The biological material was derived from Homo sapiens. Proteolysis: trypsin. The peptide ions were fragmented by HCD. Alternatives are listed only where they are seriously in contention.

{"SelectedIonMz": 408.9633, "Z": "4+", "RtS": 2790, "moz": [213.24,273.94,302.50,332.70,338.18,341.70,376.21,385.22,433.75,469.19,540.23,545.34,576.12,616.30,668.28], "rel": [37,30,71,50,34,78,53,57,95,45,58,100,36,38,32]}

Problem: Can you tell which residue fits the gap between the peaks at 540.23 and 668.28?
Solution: Spacing 128.05 -> glutamine (Q), residue mass 128.06.

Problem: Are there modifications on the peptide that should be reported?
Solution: Nope.

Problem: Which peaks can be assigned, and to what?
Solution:
332.70	y6-H2O++
338.18	int HTV
341.70	y6++
376.21	y7-H2O++
385.22	y7++
433.75	y8++
469.19	b4+
540.23	b5+
545.34	y5+
668.28	b6+

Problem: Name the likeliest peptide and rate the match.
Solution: DCHLAQVPSHTVVAR, 99%